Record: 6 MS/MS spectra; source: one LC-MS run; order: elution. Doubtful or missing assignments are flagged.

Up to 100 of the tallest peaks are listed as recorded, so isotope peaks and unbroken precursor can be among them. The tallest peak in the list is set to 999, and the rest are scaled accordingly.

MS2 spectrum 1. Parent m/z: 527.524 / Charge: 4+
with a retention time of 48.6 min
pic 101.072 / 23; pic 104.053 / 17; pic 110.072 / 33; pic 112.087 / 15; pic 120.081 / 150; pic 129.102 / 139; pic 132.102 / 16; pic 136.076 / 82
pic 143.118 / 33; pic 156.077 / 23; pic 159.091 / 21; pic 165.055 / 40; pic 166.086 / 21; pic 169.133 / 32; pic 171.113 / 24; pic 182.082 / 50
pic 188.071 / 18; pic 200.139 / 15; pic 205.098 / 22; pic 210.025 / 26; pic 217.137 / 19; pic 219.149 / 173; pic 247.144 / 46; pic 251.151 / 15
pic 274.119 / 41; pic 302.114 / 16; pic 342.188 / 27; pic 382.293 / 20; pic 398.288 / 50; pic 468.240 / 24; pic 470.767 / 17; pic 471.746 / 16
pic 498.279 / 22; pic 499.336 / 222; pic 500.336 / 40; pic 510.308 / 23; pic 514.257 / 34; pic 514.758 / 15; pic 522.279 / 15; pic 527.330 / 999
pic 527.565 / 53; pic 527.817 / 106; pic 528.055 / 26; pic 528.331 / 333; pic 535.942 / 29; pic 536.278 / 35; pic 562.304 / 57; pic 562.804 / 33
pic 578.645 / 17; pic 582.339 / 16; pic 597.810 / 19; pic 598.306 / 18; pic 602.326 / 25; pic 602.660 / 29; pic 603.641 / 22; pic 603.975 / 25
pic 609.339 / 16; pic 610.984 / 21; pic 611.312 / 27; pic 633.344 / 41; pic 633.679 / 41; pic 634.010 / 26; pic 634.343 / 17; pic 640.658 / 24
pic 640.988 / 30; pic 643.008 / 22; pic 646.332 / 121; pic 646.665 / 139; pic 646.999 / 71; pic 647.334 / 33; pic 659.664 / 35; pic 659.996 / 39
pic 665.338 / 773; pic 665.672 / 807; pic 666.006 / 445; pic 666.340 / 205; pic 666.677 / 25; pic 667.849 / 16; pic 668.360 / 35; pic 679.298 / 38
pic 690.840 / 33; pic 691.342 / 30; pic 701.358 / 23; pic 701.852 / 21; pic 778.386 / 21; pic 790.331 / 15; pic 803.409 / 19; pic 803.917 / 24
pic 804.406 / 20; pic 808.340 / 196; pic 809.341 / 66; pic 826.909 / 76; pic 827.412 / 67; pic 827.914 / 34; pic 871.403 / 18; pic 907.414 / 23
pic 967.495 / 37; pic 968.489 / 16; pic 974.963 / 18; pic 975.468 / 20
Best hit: LGQRPGPYDRPIGGR(+28.03)GGYY (leaning)
Identified fragments: y1 (182.08) | y9 (967.50) | y10^2+ (562.30) | y12^2+ (701.36) | y14^2+ (778.39) | y15^2+ (826.91) | y16^3+ (603.64) | y17^3+ (646.33) | y18^3+ (665.34) | b2 (171.11) | b6 (609.34) | y11-NH3^2+ (611.31) | a2 (143.12) | int. GQR (342.19) | immonium Q (101.07) | immonium R-NH3 (112.09) | immonium Y (136.08) | y10^2+ M+1 (562.80) | y16^3+ M+1 (603.98) | y17^3+ M+1 (646.67) | y17^3+ M+2 (647.00) | y17^3+ M+3 (647.33) | y18^3+ M+1 (665.67) | y18^3+ M+2 (666.01) | y18^3+ M+3 (666.34) | y15^2+ M+1 (827.41) | y15^2+ M+2 (827.91)

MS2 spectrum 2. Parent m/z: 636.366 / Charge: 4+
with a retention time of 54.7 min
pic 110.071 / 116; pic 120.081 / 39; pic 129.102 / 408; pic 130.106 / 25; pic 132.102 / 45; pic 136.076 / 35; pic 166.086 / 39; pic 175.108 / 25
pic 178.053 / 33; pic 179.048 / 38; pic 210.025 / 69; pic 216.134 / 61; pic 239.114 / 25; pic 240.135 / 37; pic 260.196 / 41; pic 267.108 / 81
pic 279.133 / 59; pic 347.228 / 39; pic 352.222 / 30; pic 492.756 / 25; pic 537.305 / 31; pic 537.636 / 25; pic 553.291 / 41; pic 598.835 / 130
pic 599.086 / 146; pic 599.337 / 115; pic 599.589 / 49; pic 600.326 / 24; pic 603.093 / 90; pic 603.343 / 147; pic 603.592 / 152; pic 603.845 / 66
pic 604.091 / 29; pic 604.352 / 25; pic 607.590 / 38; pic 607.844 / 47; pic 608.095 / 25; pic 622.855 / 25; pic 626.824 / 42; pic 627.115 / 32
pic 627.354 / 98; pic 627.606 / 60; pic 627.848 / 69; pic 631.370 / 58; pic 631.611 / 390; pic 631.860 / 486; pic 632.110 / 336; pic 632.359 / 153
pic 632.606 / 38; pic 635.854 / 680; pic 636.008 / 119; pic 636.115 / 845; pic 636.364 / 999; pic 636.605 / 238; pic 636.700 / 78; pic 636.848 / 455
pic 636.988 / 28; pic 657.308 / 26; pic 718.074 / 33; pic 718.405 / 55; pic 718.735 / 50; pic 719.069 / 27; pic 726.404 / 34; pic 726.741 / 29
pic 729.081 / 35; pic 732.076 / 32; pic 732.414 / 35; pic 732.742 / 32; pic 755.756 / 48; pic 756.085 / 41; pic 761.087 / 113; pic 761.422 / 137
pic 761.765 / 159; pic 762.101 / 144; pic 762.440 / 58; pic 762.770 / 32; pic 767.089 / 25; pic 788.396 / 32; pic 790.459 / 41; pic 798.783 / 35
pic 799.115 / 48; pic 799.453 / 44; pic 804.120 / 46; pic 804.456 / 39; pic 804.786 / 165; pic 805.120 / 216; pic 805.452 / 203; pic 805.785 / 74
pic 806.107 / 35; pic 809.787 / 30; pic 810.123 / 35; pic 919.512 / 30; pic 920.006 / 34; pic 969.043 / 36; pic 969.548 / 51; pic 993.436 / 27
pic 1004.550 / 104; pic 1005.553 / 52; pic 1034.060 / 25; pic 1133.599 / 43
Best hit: KEVLRENDLLRKDVEVKESKL with an M+2 precursor (confident)
Explained intensity: 28%; From protein: ELKS/Rab6-interacting/CAST family member 1 (ERC1, Q8IUD2)
Identified fragments: y1 (132.10) | y2 (260.20) | y3 (347.23) | y6^2+ (352.22) | y20^3+ (804.79) | y20^4+ (603.85) | b8^2+ (492.76) | b13^3+ (537.31) | b15^2+ (919.51) | b16^2+ (969.04) | b18^3+ (732.08) | b19^3+ (761.09) | b2-H2O (240.14) | precursor-NH3^4+ (631.61) | b13^3+ M+1 (537.64) | y20^4+ M+1 (604.09) | precursor-NH3^4+ M+1 (631.86) | precursor-NH3^4+ M+2 (632.11) | precursor-NH3^4+ M+3 (632.36) | b18^3+ M+1 (732.41) | b18^3+ M+2 (732.74) | b19^3+ M+1 (761.42) | y20^3+ M+1 (805.12) | y20^3+ M+2 (805.45) | y20^3+ M+3 (805.79) | b15^2+ M+1 (920.01) | b16^2+ M+1 (969.55)

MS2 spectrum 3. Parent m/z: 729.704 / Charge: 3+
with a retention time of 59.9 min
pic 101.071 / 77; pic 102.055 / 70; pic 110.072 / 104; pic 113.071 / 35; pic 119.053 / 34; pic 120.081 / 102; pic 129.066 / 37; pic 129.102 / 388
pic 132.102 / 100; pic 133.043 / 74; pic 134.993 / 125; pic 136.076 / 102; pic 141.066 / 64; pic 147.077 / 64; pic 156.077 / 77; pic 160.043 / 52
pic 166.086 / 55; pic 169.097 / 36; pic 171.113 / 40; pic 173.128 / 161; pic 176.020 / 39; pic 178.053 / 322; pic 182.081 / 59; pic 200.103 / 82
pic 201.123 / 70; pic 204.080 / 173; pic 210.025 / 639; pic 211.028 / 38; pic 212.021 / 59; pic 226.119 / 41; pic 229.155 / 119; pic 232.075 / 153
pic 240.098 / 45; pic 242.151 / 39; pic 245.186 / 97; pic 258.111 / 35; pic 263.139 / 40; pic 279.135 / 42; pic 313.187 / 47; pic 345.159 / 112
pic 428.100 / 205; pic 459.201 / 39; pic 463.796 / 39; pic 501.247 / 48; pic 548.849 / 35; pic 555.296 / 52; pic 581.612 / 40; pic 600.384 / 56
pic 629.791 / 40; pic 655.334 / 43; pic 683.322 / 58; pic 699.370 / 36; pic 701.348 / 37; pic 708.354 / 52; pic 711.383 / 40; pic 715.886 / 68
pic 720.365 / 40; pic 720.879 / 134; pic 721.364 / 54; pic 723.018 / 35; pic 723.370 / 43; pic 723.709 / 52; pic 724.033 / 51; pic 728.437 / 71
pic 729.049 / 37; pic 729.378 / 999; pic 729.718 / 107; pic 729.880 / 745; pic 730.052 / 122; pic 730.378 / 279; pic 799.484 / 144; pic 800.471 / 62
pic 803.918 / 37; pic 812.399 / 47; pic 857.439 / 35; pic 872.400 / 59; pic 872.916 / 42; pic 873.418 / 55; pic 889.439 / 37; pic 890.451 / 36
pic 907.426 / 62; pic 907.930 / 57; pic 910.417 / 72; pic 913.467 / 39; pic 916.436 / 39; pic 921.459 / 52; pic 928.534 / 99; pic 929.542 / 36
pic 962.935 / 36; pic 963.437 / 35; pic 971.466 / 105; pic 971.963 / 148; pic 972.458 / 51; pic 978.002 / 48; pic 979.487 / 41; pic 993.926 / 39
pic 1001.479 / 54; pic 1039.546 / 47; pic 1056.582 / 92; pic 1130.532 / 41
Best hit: C(+57.02)ALNNKATGAEQEAQRAQLL with an M+1 precursor (confident)
Explained intensity: 25%; From protein: GTPase IMAP family member 4 (GIMAP4, Q9NUV9)
Identified fragments: y1 (132.10) | y2 (245.19) | y5 (600.38) | y7 (799.48) | y8 (928.53) | y9 (1056.58) | y17^2+ (921.46) | y18^2+ (978.00) | b2 (232.08) | b3 (345.16) | b4 (459.20) | b6 (701.35) | b8 (873.42) | b10 (1001.48) | b10^2+ (501.25) | b11 (1130.53) | b12^2+ (629.79) | b17^2+ (907.43) | b18^2+ (971.47) | y9-NH3 (1039.55) | b6-H2O (683.32) | a1 (133.04) | a2 (204.08) | precursor-H2O^3+ (723.37) | int. AQL (313.19) | immonium Q (101.07) | immonium E (102.06) | precursor-H2O^3+ M+1 (723.71) | b17^2+ M+1 (907.93) | y8 M+1 (929.54) | b18^2+ M+1 (971.96) | b18^2+ M+2 (972.46)

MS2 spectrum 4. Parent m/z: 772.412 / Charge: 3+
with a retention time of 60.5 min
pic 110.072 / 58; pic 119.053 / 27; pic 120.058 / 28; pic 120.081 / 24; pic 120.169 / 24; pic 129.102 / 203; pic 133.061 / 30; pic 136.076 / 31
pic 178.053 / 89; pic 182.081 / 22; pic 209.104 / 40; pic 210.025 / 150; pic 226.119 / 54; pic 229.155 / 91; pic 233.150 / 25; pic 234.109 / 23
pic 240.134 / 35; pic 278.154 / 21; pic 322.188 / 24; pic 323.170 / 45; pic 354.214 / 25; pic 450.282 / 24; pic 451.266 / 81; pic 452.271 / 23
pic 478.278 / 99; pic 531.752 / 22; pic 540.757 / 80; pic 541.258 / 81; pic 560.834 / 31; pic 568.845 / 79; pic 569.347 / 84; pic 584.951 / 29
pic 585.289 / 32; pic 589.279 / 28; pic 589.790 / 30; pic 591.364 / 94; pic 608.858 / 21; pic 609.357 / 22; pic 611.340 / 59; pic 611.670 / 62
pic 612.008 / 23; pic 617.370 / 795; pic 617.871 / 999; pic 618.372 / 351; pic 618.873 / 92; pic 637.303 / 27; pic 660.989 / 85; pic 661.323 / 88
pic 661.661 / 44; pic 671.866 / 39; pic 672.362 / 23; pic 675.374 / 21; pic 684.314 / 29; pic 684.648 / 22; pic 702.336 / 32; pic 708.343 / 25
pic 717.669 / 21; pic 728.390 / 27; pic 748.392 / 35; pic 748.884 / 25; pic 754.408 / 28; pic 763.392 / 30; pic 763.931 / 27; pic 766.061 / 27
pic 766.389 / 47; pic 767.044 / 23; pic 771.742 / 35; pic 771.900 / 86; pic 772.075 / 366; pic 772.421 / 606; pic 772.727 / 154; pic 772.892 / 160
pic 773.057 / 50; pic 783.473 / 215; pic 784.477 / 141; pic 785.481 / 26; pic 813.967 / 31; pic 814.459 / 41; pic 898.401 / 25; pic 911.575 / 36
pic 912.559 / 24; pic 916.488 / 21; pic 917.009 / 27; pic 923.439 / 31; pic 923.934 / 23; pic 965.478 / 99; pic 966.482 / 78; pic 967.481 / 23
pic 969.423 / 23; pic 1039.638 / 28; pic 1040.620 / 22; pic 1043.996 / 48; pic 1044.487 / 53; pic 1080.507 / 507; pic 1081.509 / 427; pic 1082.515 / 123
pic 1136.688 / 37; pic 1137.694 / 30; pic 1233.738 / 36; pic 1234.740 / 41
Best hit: ASLGDRLHDDPPQKPPRSITL with an M+2 precursor (fairly confident)
Explained intensity: 56%; From protein: Ankyrin repeat and sterile alpha motif domain-containing protein 1B (ANKS1B, Q7Z6G8)
Identified fragments: y2 (233.15) | y7 (783.47) | y8 (911.58) | y9 (1039.64) | y10 (1136.69) | y10^2+ (568.85) | y11 (1233.74) | y11^2+ (617.37) | b9 (965.48) | b10 (1080.51) | b10^2+ (540.76) | b11^2+ (589.28) | y11-NH3^2+ (608.86) | b10-H2O^2+ (531.75) | precursor-NH3^3+ (766.06) | int. PPQ (323.17) | int. PQK (354.21) | int. PPQK (451.27) | immonium H (110.07) | int. PPQK M+1 (452.27) | b10^2+ M+1 (541.26) | y10^2+ M+1 (569.35) | y11-NH3^2+ M+1 (609.36) | y11^2+ M+1 (617.87) | y11^2+ M+2 (618.37) | y11^2+ M+3 (618.87) | precursor-NH3^3+ M+1 (766.39) | y7 M+1 (784.48) | y7 M+2 (785.48) | b9 M+1 (966.48) | b9 M+2 (967.48) | b10 M+1 (1081.51) | b10 M+2 (1082.52) | y10 M+1 (1137.69) | y11 M+1 (1234.74)

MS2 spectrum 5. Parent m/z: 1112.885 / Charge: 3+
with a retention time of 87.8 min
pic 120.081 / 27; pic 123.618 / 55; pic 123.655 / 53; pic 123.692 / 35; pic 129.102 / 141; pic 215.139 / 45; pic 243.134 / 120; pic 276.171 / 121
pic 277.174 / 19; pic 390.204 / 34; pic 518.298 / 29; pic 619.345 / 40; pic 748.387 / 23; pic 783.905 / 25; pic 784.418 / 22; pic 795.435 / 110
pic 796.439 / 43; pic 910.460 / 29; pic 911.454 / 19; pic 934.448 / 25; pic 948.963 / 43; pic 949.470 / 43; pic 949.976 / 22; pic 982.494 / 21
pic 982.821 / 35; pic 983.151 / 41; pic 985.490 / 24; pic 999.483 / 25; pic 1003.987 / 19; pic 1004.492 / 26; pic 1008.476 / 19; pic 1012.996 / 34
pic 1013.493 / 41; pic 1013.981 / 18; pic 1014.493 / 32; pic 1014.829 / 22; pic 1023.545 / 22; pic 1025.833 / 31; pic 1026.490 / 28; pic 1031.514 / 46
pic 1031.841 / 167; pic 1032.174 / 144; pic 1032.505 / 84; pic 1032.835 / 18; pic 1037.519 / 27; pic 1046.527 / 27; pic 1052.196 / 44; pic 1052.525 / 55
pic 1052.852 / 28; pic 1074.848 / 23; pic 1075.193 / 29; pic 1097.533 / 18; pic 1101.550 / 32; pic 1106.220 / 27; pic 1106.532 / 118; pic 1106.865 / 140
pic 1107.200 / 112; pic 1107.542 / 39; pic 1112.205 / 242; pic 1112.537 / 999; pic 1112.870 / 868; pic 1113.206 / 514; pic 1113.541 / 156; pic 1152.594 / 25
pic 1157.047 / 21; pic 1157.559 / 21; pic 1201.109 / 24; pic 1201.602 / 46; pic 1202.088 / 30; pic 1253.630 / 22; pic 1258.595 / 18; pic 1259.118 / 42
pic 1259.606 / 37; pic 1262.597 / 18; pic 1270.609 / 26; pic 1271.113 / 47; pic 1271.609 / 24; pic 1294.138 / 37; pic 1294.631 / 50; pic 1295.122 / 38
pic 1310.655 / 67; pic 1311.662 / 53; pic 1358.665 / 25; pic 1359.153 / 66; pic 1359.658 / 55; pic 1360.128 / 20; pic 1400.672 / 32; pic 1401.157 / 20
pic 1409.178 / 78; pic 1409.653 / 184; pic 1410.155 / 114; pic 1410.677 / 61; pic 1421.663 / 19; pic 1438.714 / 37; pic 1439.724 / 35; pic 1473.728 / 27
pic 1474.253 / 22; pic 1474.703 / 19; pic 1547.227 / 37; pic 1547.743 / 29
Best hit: IEFKTEADAEKTFEEKQGTEIDGRSISLY with an M+2 precursor (confident)
Explained intensity: 30%; From protein: Nucleolin (NCL, P19338)
Identified fragments: y7 (795.44) | y8 (910.46) | y9 (1023.55) | y10 (1152.59) | y11 (1253.63) | y12 (1310.66) | y13 (1438.71) | y14^2+ (783.91) | y21^2+ (1201.11) | y22^2+ (1258.60) | y23^2+ (1294.14) | y24^2+ (1358.67) | y25^2+ (1409.18) | b2 (243.13) | b3 (390.20) | b4 (518.30) | b5 (619.35) | b6 (748.39) | b8 (934.45) | b16^2+ (948.96) | b17^2+ (1013.00) | b22^2+ (1270.61) | y13-NH3 (1421.66) | y20-NH3^2+ (1157.05) | y25-NH3^2+ (1400.67) | b17-H2O^2+ (1003.99) | b17-NH3^2+ (1004.49) | a2 (215.14) | precursor-H2O^3+ (1106.22) | precursor-NH3^3+ (1106.53) | int. FK (276.17) | immonium F (120.08) | int. FK M+1 (277.17) | y7 M+1 (796.44) | b16^2+ M+1 (949.47) | b16^2+ M+2 (949.98) | b17^2+ M+1 (1013.49) | precursor-NH3^3+ M+1 (1106.87) | precursor-NH3^3+ M+2 (1107.20) | precursor-NH3^3+ M+3 (1107.54) | y21^2+ M+1 (1201.60) | b22^2+ M+1 (1271.11) | b22^2+ M+2 (1271.61) | y23^2+ M+1 (1294.63) | y23^2+ M+2 (1295.12) | y12 M+1 (1311.66) | y13 M+1 (1439.72)

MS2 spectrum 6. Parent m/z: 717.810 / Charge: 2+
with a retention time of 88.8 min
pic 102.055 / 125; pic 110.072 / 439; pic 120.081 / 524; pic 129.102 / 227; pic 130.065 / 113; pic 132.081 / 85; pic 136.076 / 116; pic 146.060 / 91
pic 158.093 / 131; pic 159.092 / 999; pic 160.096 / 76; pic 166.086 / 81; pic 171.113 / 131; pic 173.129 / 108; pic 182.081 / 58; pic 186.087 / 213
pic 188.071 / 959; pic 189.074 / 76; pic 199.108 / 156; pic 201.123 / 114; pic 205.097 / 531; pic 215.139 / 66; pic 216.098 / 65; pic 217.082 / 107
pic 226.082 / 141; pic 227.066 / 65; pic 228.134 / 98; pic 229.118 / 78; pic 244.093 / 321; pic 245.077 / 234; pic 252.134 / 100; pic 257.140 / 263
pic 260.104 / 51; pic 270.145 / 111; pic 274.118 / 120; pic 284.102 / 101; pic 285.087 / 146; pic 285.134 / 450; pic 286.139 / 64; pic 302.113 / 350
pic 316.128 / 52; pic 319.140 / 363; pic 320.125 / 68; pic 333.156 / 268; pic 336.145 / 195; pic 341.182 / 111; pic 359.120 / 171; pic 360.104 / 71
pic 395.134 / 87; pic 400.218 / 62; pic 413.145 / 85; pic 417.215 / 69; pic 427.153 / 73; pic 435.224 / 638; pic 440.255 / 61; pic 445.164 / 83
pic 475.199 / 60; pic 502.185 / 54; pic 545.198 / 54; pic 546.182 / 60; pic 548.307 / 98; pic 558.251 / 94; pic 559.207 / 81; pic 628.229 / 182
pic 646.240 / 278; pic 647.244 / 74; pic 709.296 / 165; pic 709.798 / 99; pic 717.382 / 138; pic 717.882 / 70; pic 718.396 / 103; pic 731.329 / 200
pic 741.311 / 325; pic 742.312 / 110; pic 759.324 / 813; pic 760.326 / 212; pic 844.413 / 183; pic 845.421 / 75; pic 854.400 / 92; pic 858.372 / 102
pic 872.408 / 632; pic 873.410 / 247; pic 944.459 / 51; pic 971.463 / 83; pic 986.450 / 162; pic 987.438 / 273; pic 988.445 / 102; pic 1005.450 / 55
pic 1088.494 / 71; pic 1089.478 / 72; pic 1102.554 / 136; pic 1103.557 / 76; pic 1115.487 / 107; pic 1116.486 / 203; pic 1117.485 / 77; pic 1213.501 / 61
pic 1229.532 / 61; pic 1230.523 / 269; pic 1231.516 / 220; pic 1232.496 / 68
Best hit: HFC(+57.02)GGSLINEN(+0.98)W (leaning); else HFC(+57.02)GGSLIN(+0.98)ENW (doubtful)
Positional isomers that this scan does not fully resolve.
From protein: Chymotrypsinogen A (P00766)
Identified fragments for the first candidate: y1 (205.10) | y2 (320.13) | b2 (285.13) | b3 (445.16) | b4 (502.19) | b5 (559.21) | b6 (646.24) | b7 (759.32) | b8 (872.41) | b9 (986.45) | b10 (1115.49) | b10^2+ (558.25) | b11 (1230.52) | y2-H2O (302.11) | y4-H2O (545.20) | y4-NH3 (546.18) | b3-H2O (427.15) | b6-H2O (628.23) | b7-H2O (741.31) | b8-H2O (854.40) | b11-NH3 (1213.50) | a2 (257.14) | a7 (731.33) | a8 (844.41) | precursor-NH3^2+ (709.30) | int. SL-CO (173.13) | int. SL (201.12) | int. NE-CO (216.10) | int. EN(+0.98)-CO (217.08) | int. NE-H2O (226.08) | int. EN(+0.98)-H2O (227.07) | int. IN (228.13) | int. NE (244.09) | int. EN(+0.98) (245.08) | int. NEN(+0.98) (359.12) | immonium E (102.06) | immonium H (110.07) | immonium F (120.08) | immonium W (159.09) | immonium W M+1 (160.10) | b2 M+1 (286.14) | b6 M+1 (647.24) | precursor-NH3^2+ M+1 (709.80) | b7-H2O M+1 (742.31) | b7 M+1 (760.33) | a8 M+1 (845.42) | b8 M+1 (873.41) | b11 M+1 (1231.52)

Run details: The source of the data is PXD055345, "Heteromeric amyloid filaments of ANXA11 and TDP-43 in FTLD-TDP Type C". organism=Homo sapiens. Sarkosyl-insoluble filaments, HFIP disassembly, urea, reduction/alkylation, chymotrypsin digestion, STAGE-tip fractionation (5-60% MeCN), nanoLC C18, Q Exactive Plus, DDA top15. Experimental condition: material: prefrontal cortex, sarkosyl-insoluble filament extract; clinical group: FTLD-TDP type C; extract: sarkosyl-insoluble, chymotrypsin digest; fraction: 3. The protein sample was treated with chymotrypsin for digestion. Instrument: Q Exactive Plus, HCD.